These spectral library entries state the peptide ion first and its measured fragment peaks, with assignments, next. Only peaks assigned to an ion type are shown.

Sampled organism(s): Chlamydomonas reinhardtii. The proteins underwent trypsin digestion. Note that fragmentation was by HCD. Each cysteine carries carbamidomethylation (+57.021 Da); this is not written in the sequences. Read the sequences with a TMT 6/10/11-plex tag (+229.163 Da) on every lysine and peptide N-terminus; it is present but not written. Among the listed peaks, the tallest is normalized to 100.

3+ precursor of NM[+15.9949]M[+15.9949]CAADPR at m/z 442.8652
'272.171','100' [y_2]
'175.118','26' [y_1]
'344.212','25' [b_1]
'491.247','22' [b_2]
'255.144','8' [y_2-NH3]
'133.043','6' [imm. C(cam)]
'427.249','5' [b_2-CH4SO]
'230.169','5' [cleaved tag]
'574.284','4' [b_3-CH4SO]
'254.160','4' [y_2-H2O]
'638.282','3' [b_3]
'158.092','3' [y_1-NH3]
'112.087','2' [imm. R-NH3]
'316.217','2' [a_1]
'529.270','2' [y_5]
'157.108','1' [y_1-H2O]
'458.233','1' [y_4]
'689.301','1' [y_6]
'734.314','1' [b_4-CH4SO]
How sure: almost certain

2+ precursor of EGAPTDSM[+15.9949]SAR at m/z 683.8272
'651.826','100' [parent-CH4SO 2+]
'503.256','26' [y_5-CH4SO]
'800.397','21' [b_6]
'487.270','17' [b_3]
'175.119','9' [y_1]
'816.382','9' [y_8-CH4SO]
'331.217','8' [a_1]
'944.440','8' [y_10-CH4SO]
'359.212','8' [b_1]
'230.169','8' [cleaved tag]
'459.275','8' [a_3]
'887.427','7' [b_7]
'416.233','7' [b_2]
'158.092','5' [y_1-NH3]
'567.253','4' [y_5]
'859.433','3' [a_7]
'246.155','3' [y_2]
'333.187','2' [y_3]
'314.134','2' [internal PTD]
'229.129','1' [y_2-NH3]
'869.417','1' [b_7-H2O]
'316.160','1' [y_3-NH3]
'1057.496','1' [b_9-CH4SO]
'674.823','1' [parent-H2O 2+]
'772.402','1' [a_6]
How sure: almost certain